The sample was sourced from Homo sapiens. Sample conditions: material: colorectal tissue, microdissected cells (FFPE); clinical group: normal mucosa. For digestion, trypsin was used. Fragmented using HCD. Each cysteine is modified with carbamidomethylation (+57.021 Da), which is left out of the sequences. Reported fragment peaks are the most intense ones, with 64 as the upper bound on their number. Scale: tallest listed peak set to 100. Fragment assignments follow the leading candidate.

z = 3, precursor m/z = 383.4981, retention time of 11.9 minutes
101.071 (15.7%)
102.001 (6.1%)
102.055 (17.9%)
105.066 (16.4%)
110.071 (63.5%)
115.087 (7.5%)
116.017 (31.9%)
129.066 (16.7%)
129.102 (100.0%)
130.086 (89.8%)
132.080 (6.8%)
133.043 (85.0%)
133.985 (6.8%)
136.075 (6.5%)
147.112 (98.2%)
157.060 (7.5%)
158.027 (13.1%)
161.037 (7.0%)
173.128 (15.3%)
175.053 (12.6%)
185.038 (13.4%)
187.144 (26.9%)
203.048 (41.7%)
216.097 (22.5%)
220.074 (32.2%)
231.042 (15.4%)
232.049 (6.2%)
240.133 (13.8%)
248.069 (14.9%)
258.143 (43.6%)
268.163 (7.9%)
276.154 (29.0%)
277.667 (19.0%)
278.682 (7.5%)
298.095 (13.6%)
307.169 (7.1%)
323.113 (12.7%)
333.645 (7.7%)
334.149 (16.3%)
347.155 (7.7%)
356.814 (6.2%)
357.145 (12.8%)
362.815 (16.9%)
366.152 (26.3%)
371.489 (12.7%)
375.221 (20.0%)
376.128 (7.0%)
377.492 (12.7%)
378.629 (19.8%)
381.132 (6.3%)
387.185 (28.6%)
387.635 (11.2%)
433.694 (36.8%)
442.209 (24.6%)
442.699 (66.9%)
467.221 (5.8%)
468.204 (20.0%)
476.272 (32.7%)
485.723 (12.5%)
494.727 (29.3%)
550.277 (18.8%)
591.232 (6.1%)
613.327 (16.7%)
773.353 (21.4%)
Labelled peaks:
immonium Q 101.071
immonium E 102.055
immonium H 110.071
y1-H2O 129.102
y1-NH3 130.086
a1 133.043
y1 147.112
internal-SQ 216.097
a2 220.074
b2 248.069
y2-H2O 258.143
y2 276.154
internal-CH 298.095
y5++ 307.169
y3 375.221
b3 376.128
p-H2O+++ 377.492
b6-H2O++ 378.629
y6++ 387.185
b6++ 387.635
y7-H2O++ 442.209
y7-NH3++ 442.699
internal-HTVE 467.221
y4 476.272
y8-H2O++ 485.723
y8++ 494.727
y5 613.327
y6 773.353
Sequence: CSQCHTVEK (99%)
Calculated mass: 1147.4750 Da; Precursor error: -2.2 ppm; Matched intensity: 65%; Cleavages seen: 8 of 8; Protein match: Cytochrome c (CYCS, P99999); Location: 15-23; Neutral mass: 1147.472 Da; Residues whose order the peaks leave open: none